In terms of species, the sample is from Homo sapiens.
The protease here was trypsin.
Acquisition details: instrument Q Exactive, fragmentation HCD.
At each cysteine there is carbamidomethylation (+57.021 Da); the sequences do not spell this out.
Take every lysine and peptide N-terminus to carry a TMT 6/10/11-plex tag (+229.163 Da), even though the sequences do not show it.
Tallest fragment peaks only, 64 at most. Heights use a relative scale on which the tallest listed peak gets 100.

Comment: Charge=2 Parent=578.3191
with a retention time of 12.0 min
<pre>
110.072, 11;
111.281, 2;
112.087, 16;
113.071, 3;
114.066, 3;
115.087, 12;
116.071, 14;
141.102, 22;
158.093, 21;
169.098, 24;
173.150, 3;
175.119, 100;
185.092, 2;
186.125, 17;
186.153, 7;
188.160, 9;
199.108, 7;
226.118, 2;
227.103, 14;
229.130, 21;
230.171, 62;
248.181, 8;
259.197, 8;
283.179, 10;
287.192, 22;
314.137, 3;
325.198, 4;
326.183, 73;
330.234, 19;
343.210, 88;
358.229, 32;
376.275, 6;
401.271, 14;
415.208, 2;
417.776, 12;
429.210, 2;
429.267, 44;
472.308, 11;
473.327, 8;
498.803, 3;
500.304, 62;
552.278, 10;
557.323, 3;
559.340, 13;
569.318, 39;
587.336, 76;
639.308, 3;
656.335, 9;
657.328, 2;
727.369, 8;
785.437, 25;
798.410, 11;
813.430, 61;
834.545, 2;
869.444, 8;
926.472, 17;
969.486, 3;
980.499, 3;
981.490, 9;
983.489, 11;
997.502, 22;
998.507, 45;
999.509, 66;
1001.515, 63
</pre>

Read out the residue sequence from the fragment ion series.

The precursor, m/z 578.3191 with charge state 2+, has neutral mass 1154.624 Da.

Starting from water plus a proton (19.018), the y series reads from the C-terminus:
y1 175.119: +156.101 = R
y3 343.210: +168.091 = possibly A + P (order not shown)
y? 656.335: +313.125 = unidentified residues
y? 727.369: +71.034 = A
y? 798.410: +71.041 = A
y? 869.444: +71.034 = A
Last y ion to whole peptide (MH+): 286.19 = G with the terminal +229.16

b ions, from the N-terminus, starting at a proton (1.007):
b1 287.192: +286.185 = G with the terminal +229.16
b2 358.229: +71.037 = A
b3 429.267: +71.038 = A
b4 500.304: +71.037 = A
b5 587.336: +87.032 = S
b7 813.430: +226.094 = possibly E + P (order not shown)
MH+ - H2O - last b ion: 324.19 = unidentified residues

Together the steps give GAAAS[226.094][168.091]R, with each open stretch written as its mass.

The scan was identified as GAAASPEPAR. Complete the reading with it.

PE accounts for the 226.094 gap (calc. 226.095).
PA accounts for the 168.091 gap (calc. 168.090).
Calculated mass 1154.625 Da; observed 1154.624 Da.

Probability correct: 99%
Peak identities:
112.087 imm. R-17
141.102 PA-28 internal
158.093 y1-17
169.098 PA internal
175.119 y1
185.092 SP internal
199.108 PE-28 internal
227.103 PE internal
229.130 y2-17
230.171 whole tag
259.197 a1
287.192 b1
314.137 SPE internal
325.198 y3-18
326.183 y3-17
330.234 a2
343.210 y3
358.229 b2
401.271 a3
429.267 b3
472.308 a4
500.304 b4
552.278 y5-17
559.340 a5
569.318 parent-18^2+
587.336 b5
639.308 y6-17
656.335 y6
727.369 y7
785.437 a7
798.410 y8
813.430 b7
869.444 y9